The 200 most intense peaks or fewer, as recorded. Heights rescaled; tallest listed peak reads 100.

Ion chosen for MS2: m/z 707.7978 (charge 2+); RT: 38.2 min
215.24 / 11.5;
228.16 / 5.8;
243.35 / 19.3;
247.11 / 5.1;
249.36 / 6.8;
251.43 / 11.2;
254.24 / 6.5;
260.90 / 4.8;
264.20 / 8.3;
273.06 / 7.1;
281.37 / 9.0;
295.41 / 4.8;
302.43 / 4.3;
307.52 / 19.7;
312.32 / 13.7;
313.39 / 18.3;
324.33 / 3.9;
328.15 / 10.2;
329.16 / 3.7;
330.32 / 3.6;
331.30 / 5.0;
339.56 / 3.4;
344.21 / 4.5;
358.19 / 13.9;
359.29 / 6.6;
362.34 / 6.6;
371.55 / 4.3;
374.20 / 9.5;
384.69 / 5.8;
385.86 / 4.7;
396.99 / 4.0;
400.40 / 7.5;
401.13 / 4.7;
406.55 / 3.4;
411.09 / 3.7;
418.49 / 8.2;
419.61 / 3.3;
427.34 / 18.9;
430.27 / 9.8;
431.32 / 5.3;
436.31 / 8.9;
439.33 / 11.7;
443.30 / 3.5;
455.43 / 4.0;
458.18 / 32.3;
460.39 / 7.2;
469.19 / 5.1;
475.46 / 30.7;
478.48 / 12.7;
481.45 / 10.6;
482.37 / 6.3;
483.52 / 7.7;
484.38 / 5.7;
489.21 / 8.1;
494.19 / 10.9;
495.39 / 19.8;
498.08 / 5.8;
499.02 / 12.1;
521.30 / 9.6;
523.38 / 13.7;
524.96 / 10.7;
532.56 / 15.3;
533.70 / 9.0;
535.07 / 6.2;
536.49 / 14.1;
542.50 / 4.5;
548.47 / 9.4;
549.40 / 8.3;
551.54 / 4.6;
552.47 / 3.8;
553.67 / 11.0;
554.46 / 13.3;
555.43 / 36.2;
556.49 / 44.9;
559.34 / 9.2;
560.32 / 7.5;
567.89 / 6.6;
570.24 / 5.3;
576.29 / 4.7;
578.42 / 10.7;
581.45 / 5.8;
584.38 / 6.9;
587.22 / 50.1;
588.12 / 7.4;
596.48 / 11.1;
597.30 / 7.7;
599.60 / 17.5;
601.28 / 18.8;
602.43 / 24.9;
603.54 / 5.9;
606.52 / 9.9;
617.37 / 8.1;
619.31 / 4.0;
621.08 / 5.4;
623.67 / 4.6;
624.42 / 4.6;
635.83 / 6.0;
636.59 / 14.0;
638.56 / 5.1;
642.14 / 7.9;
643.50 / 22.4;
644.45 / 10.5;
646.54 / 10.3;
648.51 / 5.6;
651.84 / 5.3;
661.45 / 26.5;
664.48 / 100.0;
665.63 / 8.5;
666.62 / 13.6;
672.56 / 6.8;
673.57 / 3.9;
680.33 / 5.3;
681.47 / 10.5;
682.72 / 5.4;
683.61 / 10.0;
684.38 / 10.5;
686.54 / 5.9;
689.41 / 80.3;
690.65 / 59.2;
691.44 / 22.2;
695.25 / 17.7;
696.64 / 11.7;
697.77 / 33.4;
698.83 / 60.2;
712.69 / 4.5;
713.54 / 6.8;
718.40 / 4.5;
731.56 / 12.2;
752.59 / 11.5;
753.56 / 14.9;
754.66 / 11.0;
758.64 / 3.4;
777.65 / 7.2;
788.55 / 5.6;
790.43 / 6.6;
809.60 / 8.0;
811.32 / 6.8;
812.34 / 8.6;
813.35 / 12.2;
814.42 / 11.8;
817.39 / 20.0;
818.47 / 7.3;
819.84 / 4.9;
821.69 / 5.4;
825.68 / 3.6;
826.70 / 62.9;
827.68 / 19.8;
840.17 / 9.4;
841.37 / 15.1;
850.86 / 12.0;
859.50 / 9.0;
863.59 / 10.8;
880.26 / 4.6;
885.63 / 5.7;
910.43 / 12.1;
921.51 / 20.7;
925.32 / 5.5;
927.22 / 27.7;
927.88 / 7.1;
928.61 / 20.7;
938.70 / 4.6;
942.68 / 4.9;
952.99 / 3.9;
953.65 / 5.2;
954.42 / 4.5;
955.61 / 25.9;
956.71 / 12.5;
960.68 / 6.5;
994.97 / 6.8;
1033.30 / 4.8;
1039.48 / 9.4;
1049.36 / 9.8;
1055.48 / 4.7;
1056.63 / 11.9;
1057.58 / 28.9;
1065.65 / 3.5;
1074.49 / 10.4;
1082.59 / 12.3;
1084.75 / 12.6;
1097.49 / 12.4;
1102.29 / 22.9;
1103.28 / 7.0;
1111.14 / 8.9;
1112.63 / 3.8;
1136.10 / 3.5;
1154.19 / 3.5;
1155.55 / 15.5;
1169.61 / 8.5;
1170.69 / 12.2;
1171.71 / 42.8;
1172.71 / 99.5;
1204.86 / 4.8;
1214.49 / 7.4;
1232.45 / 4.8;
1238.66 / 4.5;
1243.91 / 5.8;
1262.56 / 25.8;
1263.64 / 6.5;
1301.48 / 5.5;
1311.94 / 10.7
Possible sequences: {"IEDEDEQGWC(+57.02)K(+6.02)": 0.99}
Modifications: carbamidomethylation on C10 and a heavy SILAC label on K11
Molecular formula: C52[13C]6H85N15O24S
Monoisotopic mass: 1413.5814 Da
Matched intensity: 19%
Bond coverage: 8 of 10
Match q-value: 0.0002
Protein match: Protein kinase C and casein kinase substrate in neurons protein 2 (Pacsin2, Q9WVE8)
Organism: Mus musculus
Measured neutral mass: 1413.581 Da
Assignments: y2 +C(+57.02)K(+6.02) at 313.39 | y4 +GW at 556.49 | y5 +Q at 684.38 | y7 +DE at 928.61 | y8 +E at 1057.58 | y9 +D at 1172.71 | y9++ at 587.22 | b2 +IE at 243.35 | b3 +D at 358.19 | b5 +ED at 602.43 | b7 +EQ at 859.50 | b10 +GWC(+57.02) at 1262.56 | y3-H2O at 481.45 | b5-H2O at 584.38 | a2 at 215.24 | p-H2O++ at 698.83 | b5 isotope at 603.54 | b10 isotope at 1263.64

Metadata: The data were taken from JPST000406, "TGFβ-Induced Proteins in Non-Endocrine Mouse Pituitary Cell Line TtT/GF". Taxonomy: Mus musculus. Sample details: strain: TtT/GF; material: cultured cells; silac mix: vehicle (light) and TGFβ (heavy); fraction: fraction 1. Protein cleavage by trypsin. The spectra were recorded on LTQ Orbitrap. MS2 resolution: low (0.5 m/z tolerance).